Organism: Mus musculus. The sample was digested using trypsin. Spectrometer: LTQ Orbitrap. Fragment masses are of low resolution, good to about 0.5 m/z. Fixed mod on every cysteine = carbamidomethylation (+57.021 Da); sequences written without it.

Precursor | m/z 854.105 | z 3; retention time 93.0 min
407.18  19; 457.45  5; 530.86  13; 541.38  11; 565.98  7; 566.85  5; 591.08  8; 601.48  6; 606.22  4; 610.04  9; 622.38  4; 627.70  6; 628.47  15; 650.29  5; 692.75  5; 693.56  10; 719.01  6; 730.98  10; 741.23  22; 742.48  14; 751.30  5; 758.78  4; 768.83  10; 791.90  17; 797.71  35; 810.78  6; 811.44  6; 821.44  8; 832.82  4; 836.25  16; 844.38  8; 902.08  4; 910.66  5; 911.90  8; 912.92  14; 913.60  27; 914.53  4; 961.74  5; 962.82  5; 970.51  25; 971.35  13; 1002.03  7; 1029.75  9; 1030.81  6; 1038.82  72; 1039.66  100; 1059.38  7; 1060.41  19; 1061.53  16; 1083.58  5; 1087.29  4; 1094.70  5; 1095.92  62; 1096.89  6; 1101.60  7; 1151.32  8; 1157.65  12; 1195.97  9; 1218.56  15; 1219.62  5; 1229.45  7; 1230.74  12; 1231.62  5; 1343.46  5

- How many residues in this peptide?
  23 residues in total.

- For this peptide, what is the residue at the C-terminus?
  Arginine, written R.

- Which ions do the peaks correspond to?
  407.18: y3, 541.38: y4, 628.47: y5, 741.23: y6, 913.60: y8, 457.45: y8²⁺, 1060.41: y9, 530.86: y9²⁺, 1218.56: y11, 610.04: y11²⁺, 912.92: y16²⁺, 970.51: y17²⁺, 1038.82: y18²⁺, 1095.92: y19²⁺, 1195.97: y21²⁺, 797.71: y21³⁺, 821.44: y22³⁺, 1229.45: b11, 910.66: b17²⁺, 730.98: y19³⁺ or y13-H2O²⁺, 914.53: y8 isotope, 1061.53: y9 isotope, 1219.62: y11 isotope

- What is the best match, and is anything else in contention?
  1) VASILHDDCAFLSAFGDLSK[Label:13C(6)]PER[Label:13C(6)], probability 99%

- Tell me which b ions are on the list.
  b11 and b17.